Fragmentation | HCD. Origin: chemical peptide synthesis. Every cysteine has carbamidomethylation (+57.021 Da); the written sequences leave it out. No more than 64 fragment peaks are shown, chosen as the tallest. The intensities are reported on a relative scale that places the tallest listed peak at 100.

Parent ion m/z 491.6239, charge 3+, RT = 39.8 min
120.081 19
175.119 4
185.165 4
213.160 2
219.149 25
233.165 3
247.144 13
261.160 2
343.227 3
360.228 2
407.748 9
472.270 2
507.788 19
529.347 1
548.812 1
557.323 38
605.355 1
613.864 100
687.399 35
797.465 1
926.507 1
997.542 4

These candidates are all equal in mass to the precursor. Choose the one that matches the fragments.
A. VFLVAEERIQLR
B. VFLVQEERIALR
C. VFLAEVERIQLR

It's A: VFLVAEERIQLR. Matched b and y fragment ions: 11 for A, 7 for B and 9 for C.

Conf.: 99%
Marked peaks: [(175.12, "y1 +R"), (529.35, "y4 +IQL"), (343.23, "y5++ +R"), (407.75, "y6++ +E"), (472.27, "y7++ +E"), (507.79, "y8++ +A"), (557.32, "y9++ +V"), (613.86, "y10++ +L"), (687.40, "y11++ +F"), (247.14, "b2 +VF"), (360.23, "b3 +L"), (797.47, "y6-NH3"), (997.54, "y8-NH3"), (548.81, "y9-NH3++"), (605.36, "y10-NH3++"), (926.51, "b8-H2O"), (219.15, "a2"), (185.17, "LV-CO internal"), (213.16, "LV internal"), (233.17, "FL-CO internal"), (261.16, "FL internal"), (120.08, "imm. F")]